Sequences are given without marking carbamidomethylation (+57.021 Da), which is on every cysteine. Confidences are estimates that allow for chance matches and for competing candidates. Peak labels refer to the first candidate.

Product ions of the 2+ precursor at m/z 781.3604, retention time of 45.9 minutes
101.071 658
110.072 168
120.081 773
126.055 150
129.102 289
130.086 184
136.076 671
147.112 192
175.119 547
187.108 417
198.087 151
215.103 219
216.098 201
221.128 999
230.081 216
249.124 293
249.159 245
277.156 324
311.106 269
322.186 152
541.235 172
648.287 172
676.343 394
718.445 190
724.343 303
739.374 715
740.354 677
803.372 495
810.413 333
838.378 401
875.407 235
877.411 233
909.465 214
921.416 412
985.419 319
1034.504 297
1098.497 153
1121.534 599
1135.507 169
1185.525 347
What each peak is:
101.071 → Imm-Q
120.081 → Imm-F
175.119 → y1
221.128 → a2
249.124 → b2
322.186 → y2
541.235 → y9-NH3++
648.287 → y11-H2O++
724.343 → b6
838.378 → b7
921.416 → y8-CH4SO
985.419 → y8
1034.504 → y9-CH4SO
1098.497 → y9
1121.534 → y10-CH4SO
1185.525 → y10
Peptide matches:
1) TFQSLM(ox)NSNSNFR | 0.99
Elemental formula: C65H100N20O23S | Theoretical neutral mass: 1560.6991 Da | Share of listed intensity explained: 47% | Bonds covered: 8 of 12 | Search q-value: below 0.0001 | Protein: Rho guanine nucleotide exchange factor 5 (ARHGEF5, Q12774) | Location: 1277-1289 | Protein's organism: Homo sapiens

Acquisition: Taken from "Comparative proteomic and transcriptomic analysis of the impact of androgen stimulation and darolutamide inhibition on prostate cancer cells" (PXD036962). Organism(s): Homo sapiens. Androgen-sensitive VCaP prostate cancer cells were stimulated with the synthetic androgen R1881 and treated with the AR antagonist darolutamide, and profiled by label-free proteomics at two time points. The study compares protein responses with transcript responses to androgen stimulation and AR inhibition. Experimental condition: strain: VCaP; material: prostate cancer cell line. Digestion was done with trypsin. The spectra come from Q Exactive Plus, and fragmentation was by HCD.